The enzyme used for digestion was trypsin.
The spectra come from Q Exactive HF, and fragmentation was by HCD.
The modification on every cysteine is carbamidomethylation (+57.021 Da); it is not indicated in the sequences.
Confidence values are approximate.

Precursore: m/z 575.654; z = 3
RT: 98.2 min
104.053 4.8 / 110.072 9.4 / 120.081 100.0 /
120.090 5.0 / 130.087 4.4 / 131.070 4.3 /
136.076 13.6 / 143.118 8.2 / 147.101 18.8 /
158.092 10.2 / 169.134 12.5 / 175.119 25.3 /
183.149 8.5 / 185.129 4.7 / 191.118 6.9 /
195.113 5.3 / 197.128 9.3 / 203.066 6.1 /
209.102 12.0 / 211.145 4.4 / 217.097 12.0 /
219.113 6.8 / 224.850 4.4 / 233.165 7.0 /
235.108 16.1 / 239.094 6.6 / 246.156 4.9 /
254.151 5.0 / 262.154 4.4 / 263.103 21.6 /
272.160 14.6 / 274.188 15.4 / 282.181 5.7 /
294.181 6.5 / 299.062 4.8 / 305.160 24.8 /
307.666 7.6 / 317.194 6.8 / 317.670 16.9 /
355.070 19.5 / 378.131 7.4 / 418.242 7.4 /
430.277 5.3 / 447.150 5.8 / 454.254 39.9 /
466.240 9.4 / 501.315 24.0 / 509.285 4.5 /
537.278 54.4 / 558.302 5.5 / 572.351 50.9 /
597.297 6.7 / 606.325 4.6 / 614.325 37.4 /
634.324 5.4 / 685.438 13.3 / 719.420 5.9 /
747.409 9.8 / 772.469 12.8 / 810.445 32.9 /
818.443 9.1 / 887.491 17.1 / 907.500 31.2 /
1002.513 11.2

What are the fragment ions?
Imm-H: 110.072
y1-NH3: 158.092
y1: 175.119
b2: 209.102
y2: 274.188
int LAP: 282.181
int PPV: 294.181
y5²⁺: 307.666
b7²⁺: 317.670
y8²⁺: 454.254
b5: 466.240
a6: 509.285
b6: 537.278
y5-NH3: 597.297
y5: 614.325
b7: 634.324
a8: 719.420
b8: 747.409
y7: 810.445
b9: 818.443
y8: 907.500

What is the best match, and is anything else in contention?
HASGLAPLAPPVPNEVR, 99%
Probable co-eluting peptide: FDDSLAALAAR (2+), giving y2 246.156, b2 263.103, y3 317.194, b3 378.131, y4 430.277, y5 501.315, y6 572.351, y7 685.438, y8 772.469, y9 887.491